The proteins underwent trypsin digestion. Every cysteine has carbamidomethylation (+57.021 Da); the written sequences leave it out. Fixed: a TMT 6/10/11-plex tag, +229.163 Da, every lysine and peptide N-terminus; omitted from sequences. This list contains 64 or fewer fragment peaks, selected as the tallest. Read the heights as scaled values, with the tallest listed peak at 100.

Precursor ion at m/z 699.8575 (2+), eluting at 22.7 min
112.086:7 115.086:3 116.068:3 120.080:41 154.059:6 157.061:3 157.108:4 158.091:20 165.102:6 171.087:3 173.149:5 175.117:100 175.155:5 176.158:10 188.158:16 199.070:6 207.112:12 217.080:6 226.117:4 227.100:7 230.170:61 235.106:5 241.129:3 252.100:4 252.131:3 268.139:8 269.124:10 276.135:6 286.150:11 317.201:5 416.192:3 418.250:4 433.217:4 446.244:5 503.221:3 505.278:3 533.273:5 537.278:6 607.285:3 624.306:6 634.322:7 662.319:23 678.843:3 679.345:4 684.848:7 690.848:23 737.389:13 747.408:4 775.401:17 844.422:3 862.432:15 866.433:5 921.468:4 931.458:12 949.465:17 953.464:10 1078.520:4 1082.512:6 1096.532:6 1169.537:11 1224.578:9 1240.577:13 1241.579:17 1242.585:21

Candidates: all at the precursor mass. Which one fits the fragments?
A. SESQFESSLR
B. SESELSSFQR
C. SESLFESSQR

Answer B: SESELSSFQR. Matched b and y ions by option: 8 for A, 16 for B and 9 for C.

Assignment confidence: confident
Annotated peaks:
imm. R-NH3: 112.086
imm. F: 120.080
y1-H2O: 157.108
y1-NH3: 158.091
y1: 175.117
int ES-H2O: 199.070
int SF-CO: 207.112
int ES: 217.080
tag ion: 230.170
int SF: 235.106
int FQ: 276.135
y2-NH3: 286.150
b1: 317.201
a2: 418.250
y3-NH3: 433.217
b2: 446.244
a3: 505.278
b3: 533.273
y4: 537.278
y5-NH3: 607.285
y5: 624.306
a4: 634.322
b4: 662.319
p-H2O²⁺: 690.848
y6: 737.389
a5: 747.408
b5: 775.401
b6-H2O: 844.422
b6: 862.432
y7: 866.433
a7: 921.468
b7-H2O: 931.458
b7: 949.465
y8: 953.464
b8-H2O: 1078.520
y9: 1082.512
b8: 1096.532
b9: 1224.578